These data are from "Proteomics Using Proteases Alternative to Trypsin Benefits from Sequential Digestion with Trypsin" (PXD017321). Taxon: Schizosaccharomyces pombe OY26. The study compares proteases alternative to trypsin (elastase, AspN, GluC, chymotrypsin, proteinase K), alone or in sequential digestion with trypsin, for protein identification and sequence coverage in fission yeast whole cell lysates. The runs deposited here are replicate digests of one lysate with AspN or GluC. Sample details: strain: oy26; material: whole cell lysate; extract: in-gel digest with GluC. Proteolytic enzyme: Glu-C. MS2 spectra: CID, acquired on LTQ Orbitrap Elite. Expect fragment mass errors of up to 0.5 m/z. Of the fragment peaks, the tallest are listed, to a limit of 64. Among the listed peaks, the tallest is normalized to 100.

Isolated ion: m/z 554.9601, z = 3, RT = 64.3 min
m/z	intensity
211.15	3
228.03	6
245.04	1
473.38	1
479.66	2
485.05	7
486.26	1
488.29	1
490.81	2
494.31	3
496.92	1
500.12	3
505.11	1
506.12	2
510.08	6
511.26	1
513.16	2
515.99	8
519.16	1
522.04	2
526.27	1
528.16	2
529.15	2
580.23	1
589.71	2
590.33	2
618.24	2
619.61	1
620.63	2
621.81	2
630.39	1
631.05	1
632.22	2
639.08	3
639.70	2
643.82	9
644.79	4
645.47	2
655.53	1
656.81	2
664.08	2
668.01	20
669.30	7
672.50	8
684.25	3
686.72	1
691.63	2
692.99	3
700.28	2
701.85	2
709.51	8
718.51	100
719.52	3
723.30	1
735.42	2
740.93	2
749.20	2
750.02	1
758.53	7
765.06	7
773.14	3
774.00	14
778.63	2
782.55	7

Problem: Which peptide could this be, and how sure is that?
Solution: VQTGVARTGKMLC(+57.02)IE
Est. probability: 0.99
Also possible: none close

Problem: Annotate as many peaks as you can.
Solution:
211.15: b2-NH3
228.03: b2
621.81: b12 2+
668.01: y12 2+
701.85: b13 2+
718.51: y13 2+
758.53: b14 2+
782.55: y14 2+

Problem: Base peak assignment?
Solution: It is y13 2+ at m/z 718.51: the last 13 residues (TGVARTGKMLCIE), charge 2+.